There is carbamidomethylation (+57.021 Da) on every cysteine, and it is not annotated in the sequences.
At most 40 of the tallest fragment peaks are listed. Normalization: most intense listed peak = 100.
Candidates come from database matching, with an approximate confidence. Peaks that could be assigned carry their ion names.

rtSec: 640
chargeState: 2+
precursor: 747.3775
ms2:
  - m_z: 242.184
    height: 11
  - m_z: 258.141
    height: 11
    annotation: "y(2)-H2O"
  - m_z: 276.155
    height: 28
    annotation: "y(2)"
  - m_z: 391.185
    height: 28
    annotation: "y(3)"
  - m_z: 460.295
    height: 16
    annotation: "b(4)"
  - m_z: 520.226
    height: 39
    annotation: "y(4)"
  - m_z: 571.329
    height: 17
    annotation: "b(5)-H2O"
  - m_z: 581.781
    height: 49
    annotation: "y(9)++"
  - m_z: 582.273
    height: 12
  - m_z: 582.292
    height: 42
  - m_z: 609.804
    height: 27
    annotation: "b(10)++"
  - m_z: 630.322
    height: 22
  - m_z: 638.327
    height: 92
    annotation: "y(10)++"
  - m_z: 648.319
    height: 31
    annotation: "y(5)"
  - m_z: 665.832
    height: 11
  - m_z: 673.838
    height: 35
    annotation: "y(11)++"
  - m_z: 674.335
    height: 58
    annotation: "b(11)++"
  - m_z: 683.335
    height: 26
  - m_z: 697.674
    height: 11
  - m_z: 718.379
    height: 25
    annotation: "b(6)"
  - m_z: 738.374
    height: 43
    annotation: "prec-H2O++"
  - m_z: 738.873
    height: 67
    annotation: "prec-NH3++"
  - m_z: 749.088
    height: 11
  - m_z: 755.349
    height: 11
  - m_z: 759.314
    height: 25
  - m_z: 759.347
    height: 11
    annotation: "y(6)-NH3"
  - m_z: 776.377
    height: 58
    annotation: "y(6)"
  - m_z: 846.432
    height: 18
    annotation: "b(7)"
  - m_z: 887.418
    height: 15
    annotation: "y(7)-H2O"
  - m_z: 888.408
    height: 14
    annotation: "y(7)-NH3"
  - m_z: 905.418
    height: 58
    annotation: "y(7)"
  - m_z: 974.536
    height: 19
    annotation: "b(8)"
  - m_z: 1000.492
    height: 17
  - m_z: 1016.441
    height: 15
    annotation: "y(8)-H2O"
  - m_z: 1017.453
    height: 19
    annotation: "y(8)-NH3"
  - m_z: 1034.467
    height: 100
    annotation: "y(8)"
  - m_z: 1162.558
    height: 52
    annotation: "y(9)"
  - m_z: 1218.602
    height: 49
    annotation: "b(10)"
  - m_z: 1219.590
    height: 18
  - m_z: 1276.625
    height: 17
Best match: FALKEEQKEDEK
Conf.: very high, 99%
Elemental formula: C65H104N16O24; Error: -0.3 ppm; Matched intensity: 81%; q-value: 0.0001; Precursor neutral mass: 1492.740 Da

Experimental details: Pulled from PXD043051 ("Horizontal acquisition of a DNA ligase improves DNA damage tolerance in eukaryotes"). The sample was prepared from Adineta vaga. Sample details: material: whole animal soluble protein extract. The protease used was trypsin. MS/MS acquired on timsTOF Pro.